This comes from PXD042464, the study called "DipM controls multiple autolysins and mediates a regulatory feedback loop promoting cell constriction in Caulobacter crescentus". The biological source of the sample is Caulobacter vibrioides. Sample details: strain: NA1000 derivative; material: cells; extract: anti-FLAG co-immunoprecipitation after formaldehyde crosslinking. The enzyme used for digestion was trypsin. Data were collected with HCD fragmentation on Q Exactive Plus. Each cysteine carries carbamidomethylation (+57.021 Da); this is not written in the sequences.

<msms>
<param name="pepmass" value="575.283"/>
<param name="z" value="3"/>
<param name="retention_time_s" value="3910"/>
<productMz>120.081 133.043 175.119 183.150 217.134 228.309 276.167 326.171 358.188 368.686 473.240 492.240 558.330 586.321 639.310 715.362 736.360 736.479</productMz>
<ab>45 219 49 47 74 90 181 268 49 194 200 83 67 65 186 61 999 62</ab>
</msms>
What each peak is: 175.119 = y1+ +R | 276.167 = y2+ +T | 492.240 = y4+ +SE | 639.310 = y5+ +F | 736.360 = y6+ +P | 368.686 = y6++ | 326.171 = b3+ +PLD | 473.240 = b4+ +F | 586.321 = b5+ +I | 715.362 = b6+ +E | 183.150 = a2+ | 558.330 = a5+ | 120.081 = F immonium | 133.043 = C(cam) immonium
Putative peptide: PLDFIECIPFSETR, very strong
Modifications: only the fixed ones
Molecular formula: C78H118N18O24S
Calculated monoisotopic mass: 1722.8287 Da
Explained intensity: 91%
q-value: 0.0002
Observed mass: 1722.827 Da
Order taken from the database: P1-D3, C7-I8, S11-E12